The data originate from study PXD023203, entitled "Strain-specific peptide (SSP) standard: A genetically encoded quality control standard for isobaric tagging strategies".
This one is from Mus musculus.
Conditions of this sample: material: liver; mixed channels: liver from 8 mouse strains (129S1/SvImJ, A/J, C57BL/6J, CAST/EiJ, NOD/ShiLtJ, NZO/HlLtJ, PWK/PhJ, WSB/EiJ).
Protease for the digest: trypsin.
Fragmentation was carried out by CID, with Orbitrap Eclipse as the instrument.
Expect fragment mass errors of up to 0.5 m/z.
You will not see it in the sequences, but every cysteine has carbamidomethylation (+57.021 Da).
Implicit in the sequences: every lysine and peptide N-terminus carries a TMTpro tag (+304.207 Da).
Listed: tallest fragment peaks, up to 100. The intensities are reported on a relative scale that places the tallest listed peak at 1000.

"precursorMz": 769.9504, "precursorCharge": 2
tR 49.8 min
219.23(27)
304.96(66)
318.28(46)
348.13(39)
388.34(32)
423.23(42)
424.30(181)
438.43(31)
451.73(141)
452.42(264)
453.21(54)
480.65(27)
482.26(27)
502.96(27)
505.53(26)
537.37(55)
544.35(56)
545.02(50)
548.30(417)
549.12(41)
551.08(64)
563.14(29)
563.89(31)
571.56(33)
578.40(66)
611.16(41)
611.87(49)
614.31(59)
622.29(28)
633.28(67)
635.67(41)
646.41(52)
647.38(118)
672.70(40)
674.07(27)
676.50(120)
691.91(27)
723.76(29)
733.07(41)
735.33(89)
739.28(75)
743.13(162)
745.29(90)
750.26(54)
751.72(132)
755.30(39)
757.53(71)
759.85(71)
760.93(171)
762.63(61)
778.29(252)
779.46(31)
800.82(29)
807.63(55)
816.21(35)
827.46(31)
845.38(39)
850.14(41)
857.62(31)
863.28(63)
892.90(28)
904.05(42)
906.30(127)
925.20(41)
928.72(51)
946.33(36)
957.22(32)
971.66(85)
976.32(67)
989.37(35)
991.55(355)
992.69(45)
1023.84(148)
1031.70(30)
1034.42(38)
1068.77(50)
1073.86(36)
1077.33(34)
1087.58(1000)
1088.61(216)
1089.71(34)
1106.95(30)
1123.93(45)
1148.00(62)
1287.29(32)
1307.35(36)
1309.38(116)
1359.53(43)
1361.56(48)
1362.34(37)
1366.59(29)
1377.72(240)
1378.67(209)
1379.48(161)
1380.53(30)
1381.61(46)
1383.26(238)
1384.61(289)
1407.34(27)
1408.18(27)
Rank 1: EEISEVPK
Confidence in the match: 0.95
Modifications: only the fixed ones
Share of listed intensity explained: 28%
Bonds covered: 3 of 7
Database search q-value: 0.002
Source protein: SWI/SNF complex subunit SMARCC2 (Smarcc2, Q6PDG5)
Location: 788-795
Protein's organism: Mus musculus
Observed mass: 1537.886 Da
Stretches of unproven order: E1-I3, S4-E5, P7-K8
Assignments:
y2	548.30
y2 13C	549.12
y3	647.38
b3	676.50
b4-H2O	745.29
precursor-H2O++	760.93
b6	991.55
b6 13C	992.69
y7-H2O	1087.58